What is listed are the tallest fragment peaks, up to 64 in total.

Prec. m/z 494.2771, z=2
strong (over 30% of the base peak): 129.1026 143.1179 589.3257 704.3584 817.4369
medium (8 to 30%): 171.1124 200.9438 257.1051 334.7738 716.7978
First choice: GIIDLETAR, probability 0.90
Modified residues: none
Formula: C42H74N12O15
Theoretical neutral mass: 986.5397 Da
Share of listed intensity explained: 71%
Backbone bonds with an ion: 3 of 8
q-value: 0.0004
Protein match: Holliday junction branch migration complex subunit RuvB (ruvB, A0A4P9CE18)
Measured neutral mass: 986.540 Da
Assigned peaks: a2 = 143.12, b2 = 171.11, y5 = 589.33, y6 = 704.36, y7 = 817.44

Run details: Taxonomy: Eubacterium maltosivorans. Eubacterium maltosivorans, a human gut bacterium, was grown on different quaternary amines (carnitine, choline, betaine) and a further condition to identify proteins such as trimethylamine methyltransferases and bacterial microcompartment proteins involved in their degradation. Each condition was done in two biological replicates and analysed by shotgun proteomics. Sample conditions: material: cells; medium: basal medium with 2.5 g/L peptone and 2.5 g/L yeast extract; time: late exponential phase. Protein digestion was performed with trypsin. Mass spectrometer Orbitrap Exploris 480, fragmentation HCD.